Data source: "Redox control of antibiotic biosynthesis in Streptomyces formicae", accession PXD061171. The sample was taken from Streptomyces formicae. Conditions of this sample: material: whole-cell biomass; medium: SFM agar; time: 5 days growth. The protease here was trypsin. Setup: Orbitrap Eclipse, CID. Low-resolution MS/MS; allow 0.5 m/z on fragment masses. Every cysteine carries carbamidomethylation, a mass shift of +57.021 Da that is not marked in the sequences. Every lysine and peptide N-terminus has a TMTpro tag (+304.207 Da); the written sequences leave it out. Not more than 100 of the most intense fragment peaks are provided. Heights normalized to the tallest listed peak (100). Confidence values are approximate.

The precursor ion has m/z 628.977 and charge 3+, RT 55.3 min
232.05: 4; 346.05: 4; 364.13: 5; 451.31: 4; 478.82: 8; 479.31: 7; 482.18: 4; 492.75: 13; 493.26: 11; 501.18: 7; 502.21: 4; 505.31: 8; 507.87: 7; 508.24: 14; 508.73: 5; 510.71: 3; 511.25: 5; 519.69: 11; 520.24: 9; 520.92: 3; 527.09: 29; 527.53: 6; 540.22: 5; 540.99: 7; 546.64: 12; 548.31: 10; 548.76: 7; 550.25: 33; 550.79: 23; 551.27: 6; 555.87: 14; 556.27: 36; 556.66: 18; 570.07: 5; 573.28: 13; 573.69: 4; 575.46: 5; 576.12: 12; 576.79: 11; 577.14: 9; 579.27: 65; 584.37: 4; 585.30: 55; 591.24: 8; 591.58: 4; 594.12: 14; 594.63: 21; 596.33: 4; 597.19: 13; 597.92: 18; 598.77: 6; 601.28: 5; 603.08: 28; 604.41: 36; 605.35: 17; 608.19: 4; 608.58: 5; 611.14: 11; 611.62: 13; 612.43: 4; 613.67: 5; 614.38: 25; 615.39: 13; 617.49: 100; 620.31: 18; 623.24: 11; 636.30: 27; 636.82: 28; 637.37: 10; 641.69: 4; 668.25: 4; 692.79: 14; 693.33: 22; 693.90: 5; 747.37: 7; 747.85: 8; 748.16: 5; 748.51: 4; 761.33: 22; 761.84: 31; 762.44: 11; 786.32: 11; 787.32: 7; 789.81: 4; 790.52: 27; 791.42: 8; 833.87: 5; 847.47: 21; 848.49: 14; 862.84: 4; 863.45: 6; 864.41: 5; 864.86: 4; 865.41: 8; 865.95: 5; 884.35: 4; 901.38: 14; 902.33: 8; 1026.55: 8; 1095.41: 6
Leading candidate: TVVWGHDGDLHGSSN (firm)
Mods: only the fixed ones | Formula: C75[13C]7H122N22[15N]2O27 | Theoretical neutral mass: 1883.9087 Da | Peptide ends: one end was not made by the enzyme
Explained peaks: 364.13 is y4; 501.18 is y5 +H; 614.38 is y6 +L; 786.32 is y8 +GD; 901.38 is y9 +D; 451.31 is y9²⁺; 519.69 is y10²⁺ +H; 1095.41 is y11 +G; 548.31 is y11²⁺; 505.31 is b2 +TV; 604.41 is b3 +V; 790.52 is b4 +W; 847.47 is b5 +G; 492.75 is b6²⁺ +H; 550.25 is b7²⁺ +D; 579.27 is b8²⁺ +G; 636.30 is b9²⁺ +D; 693.33 is b10²⁺ +L; 761.84 is b11²⁺ +H; 556.27 is b13³⁺ +GS; 585.30 is b14³⁺ +S; 596.33 is y6-H2O; 884.35 is y9-NH3; 623.24 is precursor-H2O³⁺; 605.35 is b3 iso1; 615.39 is y6 iso1; 787.32 is y8 iso1; 791.42 is b4 iso1; 848.49 is b5 iso1; 902.33 is y9 iso1